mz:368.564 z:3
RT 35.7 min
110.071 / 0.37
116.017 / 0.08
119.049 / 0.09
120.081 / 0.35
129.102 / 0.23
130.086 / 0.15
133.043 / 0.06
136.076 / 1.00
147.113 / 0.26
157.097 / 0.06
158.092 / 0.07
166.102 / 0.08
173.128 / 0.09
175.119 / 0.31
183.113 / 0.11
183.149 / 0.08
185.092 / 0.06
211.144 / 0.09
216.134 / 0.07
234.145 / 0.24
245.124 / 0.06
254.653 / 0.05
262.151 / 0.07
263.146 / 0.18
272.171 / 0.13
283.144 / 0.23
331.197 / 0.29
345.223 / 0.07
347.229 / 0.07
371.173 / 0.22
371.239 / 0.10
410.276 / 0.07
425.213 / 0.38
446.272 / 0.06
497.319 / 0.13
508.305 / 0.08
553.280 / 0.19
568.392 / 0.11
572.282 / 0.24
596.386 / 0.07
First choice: RILNVHVPR, probability 0.99
Mods: none
Calculated mass: 1102.6723 Da
Source protein: BPI fold-containing family B member 2 (BPIFB2, Q8N4F0)
Residues: 70-78
Peptide ends: one end was not made by the enzyme
Residues the ladder does not order: R1-N4
Fragment assignments: 110.071 imm(H); 158.092 y1-NH3; 175.119 y1; 254.653 y4²⁺; 272.171 y2; 371.239 y3; 497.319 b4; 568.392 a5; 596.386 b5

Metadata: Organisms in this study: Mycobacterium tuberculosis and Homo sapiens. Experimental condition: extract: FASP tryptic digest. The protease used was trypsin. Instrument: Q Exactive; fragmentation: HCD.